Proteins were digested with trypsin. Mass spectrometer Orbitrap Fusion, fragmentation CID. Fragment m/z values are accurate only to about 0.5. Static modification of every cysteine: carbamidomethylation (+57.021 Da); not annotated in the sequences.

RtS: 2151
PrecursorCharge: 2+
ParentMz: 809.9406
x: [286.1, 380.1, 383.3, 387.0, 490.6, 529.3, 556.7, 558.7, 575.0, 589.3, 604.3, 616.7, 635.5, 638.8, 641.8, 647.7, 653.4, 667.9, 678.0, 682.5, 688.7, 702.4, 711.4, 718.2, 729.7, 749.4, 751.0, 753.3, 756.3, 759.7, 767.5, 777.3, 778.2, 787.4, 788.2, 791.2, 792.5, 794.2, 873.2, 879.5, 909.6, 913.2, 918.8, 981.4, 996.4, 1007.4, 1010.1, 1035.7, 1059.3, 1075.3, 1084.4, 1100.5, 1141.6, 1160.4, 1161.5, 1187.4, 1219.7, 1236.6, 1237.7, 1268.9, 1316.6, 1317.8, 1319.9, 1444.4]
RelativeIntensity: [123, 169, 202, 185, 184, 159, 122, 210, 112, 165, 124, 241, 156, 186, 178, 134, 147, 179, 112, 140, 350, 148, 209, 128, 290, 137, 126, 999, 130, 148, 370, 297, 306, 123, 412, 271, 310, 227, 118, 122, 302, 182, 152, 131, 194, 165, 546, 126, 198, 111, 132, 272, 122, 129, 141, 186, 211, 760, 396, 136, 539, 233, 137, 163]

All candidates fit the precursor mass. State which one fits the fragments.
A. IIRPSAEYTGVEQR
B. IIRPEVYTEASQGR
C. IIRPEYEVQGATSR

A - IIRPSAEYTGVEQR. Match counts for b and y ions: 9 for A, 6 for B and 6 for C.

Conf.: confident
Peak labels:
b3 383.3
b7-H2O 749.4
y13 2+ 753.3
b7 767.5
y8 981.4
y11 1236.6
y11 isotope 1237.7
b12 1316.6